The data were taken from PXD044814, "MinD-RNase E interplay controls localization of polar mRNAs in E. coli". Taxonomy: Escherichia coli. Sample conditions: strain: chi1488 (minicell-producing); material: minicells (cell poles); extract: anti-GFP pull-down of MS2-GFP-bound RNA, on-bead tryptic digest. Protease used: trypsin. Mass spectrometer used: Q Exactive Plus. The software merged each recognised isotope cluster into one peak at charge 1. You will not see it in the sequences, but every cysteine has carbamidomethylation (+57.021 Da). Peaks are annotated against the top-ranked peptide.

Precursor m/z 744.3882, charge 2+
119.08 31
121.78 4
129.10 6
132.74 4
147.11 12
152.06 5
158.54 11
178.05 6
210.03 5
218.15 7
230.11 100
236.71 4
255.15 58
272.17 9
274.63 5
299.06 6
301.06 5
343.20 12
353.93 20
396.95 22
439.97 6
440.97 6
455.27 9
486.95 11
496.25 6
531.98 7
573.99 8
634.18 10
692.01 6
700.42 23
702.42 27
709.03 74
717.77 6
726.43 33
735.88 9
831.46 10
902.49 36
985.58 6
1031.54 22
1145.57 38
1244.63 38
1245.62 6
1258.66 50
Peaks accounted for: 147.11 -> y1, 218.15 -> y2, 702.42 -> y7, 831.46 -> y8, 902.49 -> y9, 1031.54 -> y10, 1145.57 -> y11, 1258.66 -> y12, 230.11 -> b2, 343.20 -> b3, 129.10 -> y1-H2O, 735.88 -> precursor-NH3++
Best hit: TQLNEAEANVTVAK
Chance of being right: 99%
Competing matches: none in contention
Mods: none | Chemical formula: C62H106N18O24 | Error: -0.6 ppm | Intensity explained: 42% | Cleavages seen: 8 of 13 | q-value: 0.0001 | Measured neutral mass: 1486.762 Da | Order taken from the database: T1-Q2, A8-V12